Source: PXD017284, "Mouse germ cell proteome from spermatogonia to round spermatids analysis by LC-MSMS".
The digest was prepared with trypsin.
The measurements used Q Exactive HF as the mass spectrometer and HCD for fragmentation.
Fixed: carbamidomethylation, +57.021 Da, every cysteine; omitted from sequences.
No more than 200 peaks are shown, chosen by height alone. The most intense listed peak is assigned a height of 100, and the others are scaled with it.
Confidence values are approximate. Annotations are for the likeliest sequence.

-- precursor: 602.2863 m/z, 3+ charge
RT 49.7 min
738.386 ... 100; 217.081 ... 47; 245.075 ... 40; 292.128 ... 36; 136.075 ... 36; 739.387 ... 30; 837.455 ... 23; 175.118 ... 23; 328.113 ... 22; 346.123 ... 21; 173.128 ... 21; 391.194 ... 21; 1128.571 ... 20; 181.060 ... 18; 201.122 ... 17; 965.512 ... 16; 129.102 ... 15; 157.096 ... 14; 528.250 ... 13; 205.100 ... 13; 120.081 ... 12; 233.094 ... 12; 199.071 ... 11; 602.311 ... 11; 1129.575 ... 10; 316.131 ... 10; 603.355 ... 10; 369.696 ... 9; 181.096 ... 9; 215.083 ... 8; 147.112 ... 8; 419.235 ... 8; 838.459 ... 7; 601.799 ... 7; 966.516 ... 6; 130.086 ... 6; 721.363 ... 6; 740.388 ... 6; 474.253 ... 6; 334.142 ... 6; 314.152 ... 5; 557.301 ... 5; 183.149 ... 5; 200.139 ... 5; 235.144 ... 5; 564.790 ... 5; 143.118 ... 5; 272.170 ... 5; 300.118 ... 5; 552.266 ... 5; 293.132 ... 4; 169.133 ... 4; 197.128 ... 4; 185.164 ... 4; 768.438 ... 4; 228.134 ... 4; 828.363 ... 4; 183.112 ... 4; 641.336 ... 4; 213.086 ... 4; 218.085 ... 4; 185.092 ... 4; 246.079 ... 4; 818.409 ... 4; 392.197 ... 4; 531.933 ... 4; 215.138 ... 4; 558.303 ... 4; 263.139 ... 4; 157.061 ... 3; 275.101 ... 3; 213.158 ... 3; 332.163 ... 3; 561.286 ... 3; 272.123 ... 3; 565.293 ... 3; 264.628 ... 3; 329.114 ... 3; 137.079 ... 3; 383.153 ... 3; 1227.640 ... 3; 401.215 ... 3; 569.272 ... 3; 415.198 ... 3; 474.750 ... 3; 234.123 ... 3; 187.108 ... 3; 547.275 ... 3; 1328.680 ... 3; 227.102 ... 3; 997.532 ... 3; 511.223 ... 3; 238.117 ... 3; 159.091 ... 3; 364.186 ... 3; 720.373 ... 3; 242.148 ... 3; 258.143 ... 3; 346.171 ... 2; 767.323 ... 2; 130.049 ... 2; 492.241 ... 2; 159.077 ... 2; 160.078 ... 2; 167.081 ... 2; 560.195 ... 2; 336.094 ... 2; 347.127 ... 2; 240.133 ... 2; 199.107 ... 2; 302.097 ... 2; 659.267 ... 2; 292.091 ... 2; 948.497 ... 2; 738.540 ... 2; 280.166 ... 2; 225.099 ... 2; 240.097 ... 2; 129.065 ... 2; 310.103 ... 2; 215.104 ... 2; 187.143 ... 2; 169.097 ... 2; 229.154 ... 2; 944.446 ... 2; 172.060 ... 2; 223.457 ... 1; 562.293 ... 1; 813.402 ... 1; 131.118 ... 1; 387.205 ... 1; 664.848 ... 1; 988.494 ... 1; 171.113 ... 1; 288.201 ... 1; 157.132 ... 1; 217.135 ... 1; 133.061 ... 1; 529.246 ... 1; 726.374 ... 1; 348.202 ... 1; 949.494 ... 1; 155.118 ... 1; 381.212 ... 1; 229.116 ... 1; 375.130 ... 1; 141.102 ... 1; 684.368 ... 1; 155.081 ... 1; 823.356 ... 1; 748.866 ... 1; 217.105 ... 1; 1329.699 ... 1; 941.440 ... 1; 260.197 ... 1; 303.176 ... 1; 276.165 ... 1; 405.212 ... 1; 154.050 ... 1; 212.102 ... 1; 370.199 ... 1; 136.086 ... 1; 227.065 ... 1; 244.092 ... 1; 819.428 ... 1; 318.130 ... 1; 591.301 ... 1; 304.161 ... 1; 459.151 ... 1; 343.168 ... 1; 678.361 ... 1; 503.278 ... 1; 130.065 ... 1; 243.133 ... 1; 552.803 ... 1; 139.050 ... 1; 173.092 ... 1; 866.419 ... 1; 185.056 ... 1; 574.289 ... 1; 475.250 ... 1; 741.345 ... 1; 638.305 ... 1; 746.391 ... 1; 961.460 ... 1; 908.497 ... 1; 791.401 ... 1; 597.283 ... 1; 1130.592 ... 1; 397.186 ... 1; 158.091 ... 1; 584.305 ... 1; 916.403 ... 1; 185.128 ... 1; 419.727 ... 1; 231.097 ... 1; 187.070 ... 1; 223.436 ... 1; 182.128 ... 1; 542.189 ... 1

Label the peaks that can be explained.
y1	175.118
y2	304.161
y3	391.194
y4	528.250
y4++	264.628
y5	641.336
y6	738.386
y6++	369.696
y7	837.455
y7++	419.235
y8	965.512
y9	1128.571
y9++	564.790
y10	1227.640
y11	1328.680
y11++	664.848
b2	245.075
b3	346.123
y1-NH3	158.091
y4-NH3	511.223
y6-H2O	720.373
y6-NH3	721.363
y8-NH3	948.497
y8-H2O++	474.253
b2-H2O	227.065
b3-H2O	328.113
b4-H2O	459.151
b5-H2O	560.195
b6-H2O	659.267
a2	217.081
a3	318.130
internal VP-CO	169.133
internal TV-CO	173.128
internal TV-H2O	183.112
internal VP	197.128
internal QV-CO	200.139
internal TV	201.122
internal TM-CO	205.100
internal ET-H2O	213.086
internal TM-H2O	215.083
internal HS	225.099
internal QV	228.134
internal ET	231.097
internal TM	233.094
internal VY-CO	235.144
internal VY	263.139
internal YQ	292.128
internal MTV-H2O	314.152
internal TMT-H2O	316.131
internal MTV	332.163
internal TMT	334.142
internal PIH	348.202
internal TVY	364.186
internal TVYQ	492.241
imm. Y	136.075
imm. Y iso1	137.079
a2 iso1	218.085
b2 iso1	246.079
internal YQ iso1	293.132
b3-H2O iso1	329.114
b3 iso1	347.127
y6++ iso1	370.199
y3 iso1	392.197
y9++ iso1	565.293
y6 iso1	739.387
y6 iso2	740.388
y7 iso1	838.459
y8-NH3 iso1	949.494
y8 iso1	966.516
y9 iso1	1129.575

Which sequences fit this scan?
DETMTVYQVPIHSER
Estimated probability: 0.99

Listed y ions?
y1, y2, y3, y4, y5, y6, y7, y8, y9, y10 and y11.

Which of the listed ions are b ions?
b2 and b3.

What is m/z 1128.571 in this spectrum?
m/z 1128.571 = y9; the last 9 residues (YQVPIHSER), charge 1+.

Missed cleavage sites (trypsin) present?
Zero.